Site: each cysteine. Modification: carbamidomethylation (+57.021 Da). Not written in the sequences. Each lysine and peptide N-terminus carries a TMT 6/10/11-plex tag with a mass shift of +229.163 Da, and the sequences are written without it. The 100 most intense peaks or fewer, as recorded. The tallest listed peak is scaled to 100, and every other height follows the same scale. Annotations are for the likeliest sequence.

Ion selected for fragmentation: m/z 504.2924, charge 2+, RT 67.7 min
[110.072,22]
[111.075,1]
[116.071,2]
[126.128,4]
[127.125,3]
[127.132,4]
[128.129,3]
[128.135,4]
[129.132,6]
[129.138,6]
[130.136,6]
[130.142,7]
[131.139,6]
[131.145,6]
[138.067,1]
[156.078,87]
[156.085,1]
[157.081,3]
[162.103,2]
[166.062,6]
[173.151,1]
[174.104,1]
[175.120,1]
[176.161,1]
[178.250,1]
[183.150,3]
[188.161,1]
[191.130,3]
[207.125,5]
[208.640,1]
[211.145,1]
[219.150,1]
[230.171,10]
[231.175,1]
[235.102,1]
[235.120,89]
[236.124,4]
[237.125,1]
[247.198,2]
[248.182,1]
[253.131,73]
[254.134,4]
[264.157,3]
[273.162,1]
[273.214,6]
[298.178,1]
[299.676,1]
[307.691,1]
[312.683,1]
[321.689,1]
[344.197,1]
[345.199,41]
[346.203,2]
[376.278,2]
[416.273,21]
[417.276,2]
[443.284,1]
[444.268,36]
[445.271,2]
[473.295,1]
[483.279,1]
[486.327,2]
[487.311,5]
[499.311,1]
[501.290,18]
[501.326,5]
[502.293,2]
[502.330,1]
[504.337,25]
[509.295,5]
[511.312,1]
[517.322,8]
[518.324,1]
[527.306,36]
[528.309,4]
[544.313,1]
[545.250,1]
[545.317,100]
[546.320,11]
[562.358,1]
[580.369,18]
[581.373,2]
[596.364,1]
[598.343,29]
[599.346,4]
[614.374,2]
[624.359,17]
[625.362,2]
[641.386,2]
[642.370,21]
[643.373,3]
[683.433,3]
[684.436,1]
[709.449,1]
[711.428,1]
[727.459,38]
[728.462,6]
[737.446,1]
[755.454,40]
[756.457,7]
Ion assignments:
156.078 y1 +H
253.131 y2 +P
345.199 b1 +D
444.268 b2 +V
545.317 b3 +T
642.370 b4 +P
755.454 b5 +I
138.067 y1-H2O
235.120 y2-H2O
527.306 b3-H2O
624.359 b4-H2O
737.446 b5-H2O
416.273 a2
517.322 a3
614.374 a4
727.459 a5
183.150 internal PI-CO
211.145 internal PI
298.178 internal VTP
110.072 immonium H
230.171 intact tag
126.128 reporter ion
127.125 reporter ion
127.132 reporter ion
128.129 reporter ion
128.135 reporter ion
129.132 reporter ion
129.138 reporter ion
130.136 reporter ion
130.142 reporter ion
131.139 reporter ion
131.145 reporter ion
111.075 immonium H iso1
157.081 y1 iso1
231.175 intact tag iso1
236.124 y2-H2O iso1
237.125 y2-H2O iso2
254.134 y2 iso1
346.203 b1 iso1
417.276 a2 iso1
445.271 b2 iso1
518.324 a3 iso1
528.309 b3-H2O iso1
546.320 b3 iso1
625.362 b4-H2O iso1
643.373 b4 iso1
728.462 a5 iso1
756.457 b5 iso1
Matches: {"DVTPIPH": 0.99}
Modifications: only the fixed ones
Molecular formula: C43[13C]4H75N10[15N]O13
Matched intensity: 81%
Cleavages seen: 6 of 6
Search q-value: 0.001
Taxon: Desulfitobacterium hafniense
Peptide ends: one end was not made by the enzyme
Order not fixed by the main ion series: none

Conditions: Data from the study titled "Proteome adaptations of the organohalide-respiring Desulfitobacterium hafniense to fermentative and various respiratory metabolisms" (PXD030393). Material from Desulfitobacterium hafniense DCB-2 was analysed. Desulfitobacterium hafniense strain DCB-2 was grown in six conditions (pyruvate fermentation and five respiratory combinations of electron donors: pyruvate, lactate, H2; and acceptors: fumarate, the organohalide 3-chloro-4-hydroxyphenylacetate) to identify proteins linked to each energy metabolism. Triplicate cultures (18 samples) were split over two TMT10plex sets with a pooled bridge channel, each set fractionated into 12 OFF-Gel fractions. Sample details: strain: DCB-2; material: cells; extract: OFF-Gel peptide fraction; fraction: 04. The digesting enzyme was trypsin. Acquired on Orbitrap Fusion Lumos with HCD.